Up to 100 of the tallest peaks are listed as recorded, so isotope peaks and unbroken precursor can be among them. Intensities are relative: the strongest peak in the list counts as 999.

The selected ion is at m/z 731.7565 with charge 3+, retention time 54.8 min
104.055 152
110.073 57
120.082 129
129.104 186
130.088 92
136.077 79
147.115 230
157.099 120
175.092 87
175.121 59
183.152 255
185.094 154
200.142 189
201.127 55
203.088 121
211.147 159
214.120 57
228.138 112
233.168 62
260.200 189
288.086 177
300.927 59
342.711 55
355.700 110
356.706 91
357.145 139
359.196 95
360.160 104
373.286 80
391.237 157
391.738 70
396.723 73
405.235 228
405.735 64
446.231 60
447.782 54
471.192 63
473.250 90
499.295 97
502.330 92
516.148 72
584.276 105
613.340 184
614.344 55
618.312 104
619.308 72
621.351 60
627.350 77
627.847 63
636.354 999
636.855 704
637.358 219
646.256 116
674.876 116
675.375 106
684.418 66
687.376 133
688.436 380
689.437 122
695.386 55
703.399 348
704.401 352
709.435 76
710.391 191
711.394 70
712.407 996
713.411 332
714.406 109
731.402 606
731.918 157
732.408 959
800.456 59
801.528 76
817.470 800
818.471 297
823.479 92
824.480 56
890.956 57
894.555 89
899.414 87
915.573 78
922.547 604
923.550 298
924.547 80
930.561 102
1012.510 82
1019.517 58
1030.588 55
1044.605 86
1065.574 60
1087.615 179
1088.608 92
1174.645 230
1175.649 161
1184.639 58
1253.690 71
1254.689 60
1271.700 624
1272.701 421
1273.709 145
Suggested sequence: VGDKVNVPLPSGDNISVEILK 0.90
PTMs: none
Chemical formula: C97H165N25O32
Calculated monoisotopic mass: 2192.2052 Da
Explained intensity: 57%
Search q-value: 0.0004
Neutral mass: 2192.248 Da
Annotation:
129.10 → a2
130.09 → y1-NH3
147.12 → y1
157.10 → b2
183.15 → internal PL-CO
185.09 → internal PS
200.14 → internal NI-CO
201.13 → internal IS
211.15 → internal PL
214.12 → internal VN
228.14 → internal NI
260.20 → y2
357.15 → internal PSGD
373.29 → y3
396.72 → b8-NH3^2
405.24 → b8^2
405.74 → b8^2 13C
471.19 → internal PSGDN
499.30 → b5
502.33 → y4
584.28 → internal PSGDNI
613.34 → b6
614.34 → b6 13C
627.35 → y12-H2O^2
627.85 → y12-H2O^2 13C
636.35 → y12^2
636.86 → y12^2 13C
637.36 → y12^2 13C2
684.42 → a7
688.44 → y6
689.44 → y6 13C
695.39 → b7-NH3
712.41 → b7
713.41 → b7 13C
894.56 → a9
922.55 → b9
923.55 → b9 13C
924.55 → b9 13C2
1030.59 → y9
1087.62 → y10
1174.65 → y11
1175.65 → y11 13C
1253.69 → y12-H2O
1254.69 → y12-H2O 13C
1271.70 → y12
1272.70 → y12 13C
1273.71 → y12 13C2

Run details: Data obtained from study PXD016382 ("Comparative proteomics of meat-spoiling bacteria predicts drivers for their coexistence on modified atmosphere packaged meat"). Sample conditions: material: bacterial cells; medium: meat simulation medium; time: exponential growth phase. The proteins were cleaved with trypsin. Instrument: Q Exactive HF-X; fragmentation: HCD.